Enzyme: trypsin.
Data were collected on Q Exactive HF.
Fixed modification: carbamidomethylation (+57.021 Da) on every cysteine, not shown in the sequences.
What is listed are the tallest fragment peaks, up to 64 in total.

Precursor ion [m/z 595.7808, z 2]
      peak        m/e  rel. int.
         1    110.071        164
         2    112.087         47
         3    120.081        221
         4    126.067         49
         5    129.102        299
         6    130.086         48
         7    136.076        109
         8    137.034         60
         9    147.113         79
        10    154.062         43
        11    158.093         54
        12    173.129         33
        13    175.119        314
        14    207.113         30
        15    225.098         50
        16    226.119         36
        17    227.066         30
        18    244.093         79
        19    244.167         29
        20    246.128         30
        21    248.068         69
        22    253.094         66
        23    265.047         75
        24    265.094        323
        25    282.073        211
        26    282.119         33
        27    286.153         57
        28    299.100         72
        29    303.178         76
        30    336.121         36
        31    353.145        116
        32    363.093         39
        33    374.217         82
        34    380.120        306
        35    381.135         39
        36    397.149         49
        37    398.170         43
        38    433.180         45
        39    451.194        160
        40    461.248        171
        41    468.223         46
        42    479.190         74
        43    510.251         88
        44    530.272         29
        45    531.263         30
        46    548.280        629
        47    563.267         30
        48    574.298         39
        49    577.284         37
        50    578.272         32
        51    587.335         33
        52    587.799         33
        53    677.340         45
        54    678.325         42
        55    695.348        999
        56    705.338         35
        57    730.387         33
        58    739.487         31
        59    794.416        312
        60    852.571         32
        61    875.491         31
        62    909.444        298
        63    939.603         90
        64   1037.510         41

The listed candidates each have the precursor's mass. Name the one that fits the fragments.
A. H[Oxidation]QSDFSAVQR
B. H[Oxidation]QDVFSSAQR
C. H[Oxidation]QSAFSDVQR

The answer is H[Oxidation]QDVFSSAQR, option B.

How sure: strong, 90%
What each peak is: 110.07 imm. H; 112.09 imm. R-NH3; 120.08 imm. F; 126.07 a1; 158.09 y1-NH3; 175.12 y1; 244.09 internal-QD; 265.09 b2-NH3; 282.12 b2; 286.15 y2-NH3; 303.18 y2; 374.22 y3; 380.12 b3-NH3; 397.15 b3; 461.25 y4; 479.19 b4-NH3; 510.25 y9-H2O 2+; 530.27 y5-H2O; 548.28 y5; 677.34 y6-H2O; 678.33 y6-NH3; 695.35 y6; 794.42 y7; 909.44 y8; 1037.51 y9